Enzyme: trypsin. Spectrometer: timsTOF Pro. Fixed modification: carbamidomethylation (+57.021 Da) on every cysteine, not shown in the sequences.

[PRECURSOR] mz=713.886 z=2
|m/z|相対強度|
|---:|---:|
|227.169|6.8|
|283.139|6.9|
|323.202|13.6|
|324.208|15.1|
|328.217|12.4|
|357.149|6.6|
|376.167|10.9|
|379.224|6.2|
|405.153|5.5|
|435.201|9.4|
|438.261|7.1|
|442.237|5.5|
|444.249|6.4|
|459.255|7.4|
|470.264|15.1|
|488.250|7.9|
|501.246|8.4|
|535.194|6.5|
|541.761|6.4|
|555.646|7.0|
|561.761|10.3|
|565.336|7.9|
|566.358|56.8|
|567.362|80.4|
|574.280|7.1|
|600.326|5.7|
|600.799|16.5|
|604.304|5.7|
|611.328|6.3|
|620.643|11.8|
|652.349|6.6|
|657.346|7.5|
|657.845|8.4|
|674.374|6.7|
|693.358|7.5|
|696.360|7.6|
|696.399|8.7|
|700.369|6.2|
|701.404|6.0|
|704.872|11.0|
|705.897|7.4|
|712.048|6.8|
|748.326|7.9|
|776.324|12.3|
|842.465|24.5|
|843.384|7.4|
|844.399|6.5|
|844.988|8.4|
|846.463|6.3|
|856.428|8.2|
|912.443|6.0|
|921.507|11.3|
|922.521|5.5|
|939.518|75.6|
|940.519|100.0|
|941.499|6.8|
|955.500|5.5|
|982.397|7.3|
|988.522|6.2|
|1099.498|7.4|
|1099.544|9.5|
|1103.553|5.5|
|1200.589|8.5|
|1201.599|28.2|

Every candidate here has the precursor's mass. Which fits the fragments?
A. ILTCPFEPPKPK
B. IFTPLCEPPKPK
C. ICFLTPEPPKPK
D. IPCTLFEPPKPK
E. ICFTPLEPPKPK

Candidate A: ILTCPFEPPKPK.

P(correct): 0.99
Peak identities: {"y8+": 939.518, "y5+": 566.358, "y7+": 842.465, "y10++": 600.799, "y8++": 470.264, "int PPK": 323.202, "b3+": 328.217, "y8-H2O+": 921.507, "precursor-H2O++": 704.872, "y9+": 1099.544, "y10+": 1200.589, "y11++ isotope": 657.845, "b4+": 488.250, "int PFEPPK": 696.360, "y11++": 657.346, "b2+": 227.169, "y9-NH3++": 541.761, "int CPF": 405.153}